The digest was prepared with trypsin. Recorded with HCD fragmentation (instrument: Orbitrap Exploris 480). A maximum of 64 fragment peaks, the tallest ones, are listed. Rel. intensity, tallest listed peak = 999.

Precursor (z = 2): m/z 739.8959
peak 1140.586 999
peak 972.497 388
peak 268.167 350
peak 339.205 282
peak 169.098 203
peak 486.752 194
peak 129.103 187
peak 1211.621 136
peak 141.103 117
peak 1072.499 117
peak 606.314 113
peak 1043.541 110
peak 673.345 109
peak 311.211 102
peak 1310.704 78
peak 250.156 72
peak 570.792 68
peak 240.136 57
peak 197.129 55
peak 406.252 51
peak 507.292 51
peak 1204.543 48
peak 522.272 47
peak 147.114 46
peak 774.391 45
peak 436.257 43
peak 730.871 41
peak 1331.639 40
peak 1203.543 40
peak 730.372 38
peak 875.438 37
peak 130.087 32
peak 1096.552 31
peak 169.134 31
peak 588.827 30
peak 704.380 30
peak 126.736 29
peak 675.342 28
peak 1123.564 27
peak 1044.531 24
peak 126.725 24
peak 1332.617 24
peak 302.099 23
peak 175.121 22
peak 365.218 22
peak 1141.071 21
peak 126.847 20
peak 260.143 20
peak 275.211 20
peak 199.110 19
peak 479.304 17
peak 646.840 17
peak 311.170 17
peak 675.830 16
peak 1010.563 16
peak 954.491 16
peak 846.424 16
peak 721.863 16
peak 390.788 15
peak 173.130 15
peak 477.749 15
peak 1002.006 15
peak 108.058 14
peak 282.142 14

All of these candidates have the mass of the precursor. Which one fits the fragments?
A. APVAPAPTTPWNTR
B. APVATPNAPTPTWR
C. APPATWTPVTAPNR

The answer is A.

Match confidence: very strong, 99%
Identified fragments:
175.121 y1
673.345 y5
774.391 y6
875.438 y7
972.497 y8
486.752 y8^2+
1043.541 y9
522.272 y9^2+
1140.586 y10
570.792 y10^2+
1211.621 y11
606.314 y11^2+
1310.704 y12
704.380 y13^2+
169.098 b2
268.167 b3
339.205 b4
436.257 b5
507.292 b6
954.491 y8-H2O
477.749 y8-H2O^2+
1123.564 y10-NH3
646.840 y12-H2O^2+
250.156 b3-H2O
141.103 a2
311.211 a4
479.304 a6
169.134 int PV-CO
197.129 int PV
199.110 int PT
240.136 int APA
365.218 int PVAP